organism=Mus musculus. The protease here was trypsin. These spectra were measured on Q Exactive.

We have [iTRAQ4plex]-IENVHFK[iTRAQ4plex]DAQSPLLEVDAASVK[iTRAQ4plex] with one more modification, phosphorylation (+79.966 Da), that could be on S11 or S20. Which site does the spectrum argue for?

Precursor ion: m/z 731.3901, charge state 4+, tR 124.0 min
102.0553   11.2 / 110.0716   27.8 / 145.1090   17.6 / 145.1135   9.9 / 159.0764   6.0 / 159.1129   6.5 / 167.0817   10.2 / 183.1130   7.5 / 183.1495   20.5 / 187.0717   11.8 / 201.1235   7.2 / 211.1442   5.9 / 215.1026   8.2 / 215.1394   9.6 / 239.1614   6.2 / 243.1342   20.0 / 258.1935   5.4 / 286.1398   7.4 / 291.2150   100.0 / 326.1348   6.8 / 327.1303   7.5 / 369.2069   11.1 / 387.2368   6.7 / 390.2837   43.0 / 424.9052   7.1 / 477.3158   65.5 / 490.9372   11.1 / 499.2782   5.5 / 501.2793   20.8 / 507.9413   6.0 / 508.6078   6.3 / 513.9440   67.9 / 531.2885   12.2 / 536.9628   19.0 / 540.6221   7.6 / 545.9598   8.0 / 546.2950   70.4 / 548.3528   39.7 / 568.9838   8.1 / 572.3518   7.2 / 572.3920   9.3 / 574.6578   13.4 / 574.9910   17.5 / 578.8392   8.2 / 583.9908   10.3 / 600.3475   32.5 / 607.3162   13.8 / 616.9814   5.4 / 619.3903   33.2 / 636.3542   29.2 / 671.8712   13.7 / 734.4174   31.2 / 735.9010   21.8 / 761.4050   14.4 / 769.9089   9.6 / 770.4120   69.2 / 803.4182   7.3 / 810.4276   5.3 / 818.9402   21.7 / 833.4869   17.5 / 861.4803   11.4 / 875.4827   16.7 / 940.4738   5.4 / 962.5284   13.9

The site is S11: [iTRAQ4plex]-IENVHFK[iTRAQ4plex]DAQS[Phospho]PLLEVDAASVK[iTRAQ4plex]. The observation of y3 at 477.3158, y4 at 548.3528 and y5 at 619.3903 is consistent with S11 and inconsistent with S20.

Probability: 99%
Ion assignments:
  102.0553 imm(E)
  110.0716 imm(H)
  145.1090 cleaved tag
  159.0764 internal-AS
  183.1495 internal-PL-CO
  187.0717 internal-DA
  211.1442 internal-PL
  215.1026 internal-VD
  215.1394 internal-LE-CO
  239.1614 y3++
  243.1342 internal-LE
  258.1935 b1
  286.1398 internal-VDA
  291.2150 y1
  369.2069 b5++
  387.2368 b2
  390.2837 y2
  477.3158 y3
  490.9372 b10+++
  501.2793 b3
  548.3528 y4
  572.3518 a4
  578.8392 b7++
  600.3475 b4
  619.3903 y5
  636.3542 b8++
  671.8712 b9++
  734.4174 y6
  735.9010 b10++
  770.4120 b11-H3PO4++
  818.9402 b12-H3PO4++
  833.4869 y7
  875.4827 b13-H3PO4++
  962.5284 y8